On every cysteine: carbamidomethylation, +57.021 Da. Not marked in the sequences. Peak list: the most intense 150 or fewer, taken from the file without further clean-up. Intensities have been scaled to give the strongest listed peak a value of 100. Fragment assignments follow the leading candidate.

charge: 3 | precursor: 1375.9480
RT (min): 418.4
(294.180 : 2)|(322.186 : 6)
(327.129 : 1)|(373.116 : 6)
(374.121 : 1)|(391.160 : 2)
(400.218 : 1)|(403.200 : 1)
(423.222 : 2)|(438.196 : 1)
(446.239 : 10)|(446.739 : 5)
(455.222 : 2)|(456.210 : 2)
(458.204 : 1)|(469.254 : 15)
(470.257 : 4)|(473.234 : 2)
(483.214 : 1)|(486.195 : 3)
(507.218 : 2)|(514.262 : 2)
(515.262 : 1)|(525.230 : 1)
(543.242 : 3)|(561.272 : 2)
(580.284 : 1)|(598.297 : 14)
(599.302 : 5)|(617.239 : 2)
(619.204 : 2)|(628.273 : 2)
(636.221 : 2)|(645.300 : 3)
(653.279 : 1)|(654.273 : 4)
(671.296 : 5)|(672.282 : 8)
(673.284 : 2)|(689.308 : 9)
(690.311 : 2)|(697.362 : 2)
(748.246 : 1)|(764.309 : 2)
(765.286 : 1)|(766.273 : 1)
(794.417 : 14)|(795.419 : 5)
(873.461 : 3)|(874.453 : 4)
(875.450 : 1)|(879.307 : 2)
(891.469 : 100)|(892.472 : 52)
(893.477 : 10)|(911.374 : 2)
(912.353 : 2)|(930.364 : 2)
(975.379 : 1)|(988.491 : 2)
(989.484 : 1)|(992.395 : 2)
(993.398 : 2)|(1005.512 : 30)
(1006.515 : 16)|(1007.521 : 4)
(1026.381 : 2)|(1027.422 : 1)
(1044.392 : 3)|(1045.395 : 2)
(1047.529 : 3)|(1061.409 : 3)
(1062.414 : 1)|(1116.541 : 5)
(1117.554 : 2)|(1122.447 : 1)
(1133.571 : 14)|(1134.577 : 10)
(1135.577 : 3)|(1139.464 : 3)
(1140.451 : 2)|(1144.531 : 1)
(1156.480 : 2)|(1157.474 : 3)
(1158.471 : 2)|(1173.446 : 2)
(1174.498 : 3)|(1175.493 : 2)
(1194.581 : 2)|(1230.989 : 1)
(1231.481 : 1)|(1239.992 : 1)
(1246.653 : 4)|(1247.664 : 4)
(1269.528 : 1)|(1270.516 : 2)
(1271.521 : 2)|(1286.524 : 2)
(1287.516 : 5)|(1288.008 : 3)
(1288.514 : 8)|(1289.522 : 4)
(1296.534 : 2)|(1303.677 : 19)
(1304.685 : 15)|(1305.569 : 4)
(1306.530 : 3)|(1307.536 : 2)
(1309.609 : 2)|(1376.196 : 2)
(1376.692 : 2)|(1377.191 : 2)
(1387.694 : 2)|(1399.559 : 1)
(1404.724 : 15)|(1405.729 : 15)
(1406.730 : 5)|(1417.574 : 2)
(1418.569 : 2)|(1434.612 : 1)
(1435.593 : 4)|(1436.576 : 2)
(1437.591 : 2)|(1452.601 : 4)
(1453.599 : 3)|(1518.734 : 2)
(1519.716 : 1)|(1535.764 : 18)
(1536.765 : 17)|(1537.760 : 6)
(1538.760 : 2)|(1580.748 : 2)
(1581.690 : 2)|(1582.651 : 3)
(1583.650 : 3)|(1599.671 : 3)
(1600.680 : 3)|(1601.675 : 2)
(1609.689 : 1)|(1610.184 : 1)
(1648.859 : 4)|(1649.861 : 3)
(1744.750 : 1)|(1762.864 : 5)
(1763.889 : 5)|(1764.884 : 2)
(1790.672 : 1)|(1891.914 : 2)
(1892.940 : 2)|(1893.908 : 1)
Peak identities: 322.19 y2+ +FR | 469.25 y3+ +F | 598.30 y4+ +E | 697.36 y5+ +V | 794.42 y6+ +P | 891.47 y7+ +P | 446.24 y7++ | 1005.51 y8+ +N | 1133.57 y9+ +Q | 1246.65 y10+ +L | 1303.68 y11+ +G | 1404.72 y12+ +T | 1535.76 y13+ +M | 1648.86 y14+ +I | 473.23 b4+ | 689.31 b6+ +SE | 1061.41 b9+ +PCD | 1174.50 b10+ +L | 653.28 b11++ +M | 1452.60 b12+ +F | 1599.67 b13+ +F | 580.28 y4-H2O+ | 873.46 y7-H2O+ | 988.49 y8-NH3+ | 1116.54 y9-NH3+ | 1387.69 y12-NH3+ | 1518.73 y13-NH3+ | 327.13 b3-H2O+ | 455.22 b4-H2O+ | 456.21 b4-NH3+ | 543.24 b5-NH3+ | 671.30 b6-H2O+ | 672.28 b6-NH3+ | 1044.39 b9-NH3+ | 1156.48 b10-H2O+ | 1157.47 b10-NH3+ | 1288.51 b11-NH3+ | 1435.59 b12-NH3+ | 1582.65 b13-NH3+ | 1230.99 b21-NH3++ | 294.18 internal PPV | 373.12 internal PCD | 391.16 internal NFE | 400.22 internal TGLQ | 403.20 internal IMTG | 423.22 internal PPVE | 617.24 internal PCDLM | 764.31 internal PCDLMF | 374.12 internal PCD iso1 | 446.74 y7++ iso1 | 470.26 y3+ iso1 | 599.30 y4+ iso1 | 673.28 b6-NH3+ iso1 | 690.31 b6+ iso1 | 795.42 y6+ iso1 | 892.47 y7+ iso1 | 893.48 y7+ iso2 | 1006.52 y8+ iso1 | 1007.52 y8+ iso2 | 1045.40 b9-NH3+ iso1 | 1062.41 b9+ iso1 | 1117.55 y9-NH3+ iso1 | 1134.58 y9+ iso1 | 1135.58 y9+ iso2 | 1158.47 b10-NH3+ iso1 | 1175.49 b10+ iso1 | 1231.48 b21-NH3++ iso1 | 1247.66 y10+ iso1 | 1289.52 b11-NH3+ iso1 | 1304.69 y11+ iso1 | 1405.73 y12+ iso1 | 1406.73 y12+ iso2 | 1453.60 b12+ iso1 | 1536.77 y13+ iso1 | 1537.76 y13+ iso2 | 1538.76 y13+ iso3 | 1583.65 b13-NH3+ iso1 | 1600.68 b13+ iso1 | 1601.68 b13+ iso2 | 1649.86 y14+ iso1
Assignment: QTDKSEPCDLMFFGSDDNFENIMTGLQNPPVEFFR (very high)
PTMs: only the fixed ones; Calculated monoisotopic mass: 4124.8231 Da; Precursor mass error: -0.2 ppm; Matched intensity: 80%; Bonds covered: 20 of 34; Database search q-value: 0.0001; Protein match: SCP2 domain-containing protein (TRIADDRAFT_59382, B3S4X5); Stretches of unproven order: Q1-K4, S5-E6, P7-D9, G14-N21, F34-R35

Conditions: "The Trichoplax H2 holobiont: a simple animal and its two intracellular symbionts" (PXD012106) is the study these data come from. The biological source of the sample is Trichoplax sp. H2. The sample: material: whole animals. Protease for the digest: trypsin. Measured on Q Exactive (HCD).